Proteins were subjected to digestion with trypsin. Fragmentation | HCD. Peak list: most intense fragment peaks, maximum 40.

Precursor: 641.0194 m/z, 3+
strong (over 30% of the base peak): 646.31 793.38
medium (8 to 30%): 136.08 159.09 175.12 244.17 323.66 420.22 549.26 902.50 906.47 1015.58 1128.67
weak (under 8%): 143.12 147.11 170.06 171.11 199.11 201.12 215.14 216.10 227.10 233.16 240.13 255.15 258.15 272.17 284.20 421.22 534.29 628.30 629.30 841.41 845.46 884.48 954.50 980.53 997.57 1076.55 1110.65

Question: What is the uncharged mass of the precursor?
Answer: Take the m/z, subtract 1.00728, multiply what remains by 3, and you get 1920.036 Da.

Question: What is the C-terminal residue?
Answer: That is arginine (R).

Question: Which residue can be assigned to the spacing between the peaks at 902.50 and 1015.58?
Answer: The gap is 113.08, which matches leucine or isoleucine (L/I), residue mass 113.08.

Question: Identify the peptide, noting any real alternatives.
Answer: {"EKLYPTIGLLFPEGTSR": "99%"}

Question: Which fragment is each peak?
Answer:
* 646.31 = y6
* 793.38 = y7
* 420.22 = y4
* 323.66 = y6++
* 136.08 = imm. Y
* 549.26 = y5
* 1015.58 = b9
* 902.50 = b8
* 906.47 = y8
* 175.12 = y1
* 1128.67 = b10
* 997.57 = b9-H2O
* 199.11 = internal PT
* 884.48 = b8-H2O
* 534.29 = b4
* 227.10 = internal PE
* 143.12 = internal IG-CO
* 171.11 = internal IG
* 284.20 = internal IGL
* 240.13 = b2-H2O
* 258.15 = b2
* 1110.65 = b10-H2O
* 628.30 = y6-H2O
* 215.14 = internal TI

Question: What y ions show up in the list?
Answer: y1, y4, y5, y6, y7 and y8.

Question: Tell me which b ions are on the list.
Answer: b2, b4, b8, b9 and b10.

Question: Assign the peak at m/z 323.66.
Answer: Ion: y6++. m/z: 323.66. Corresponds to the last 6 residues (PEGTSR), charge 2+.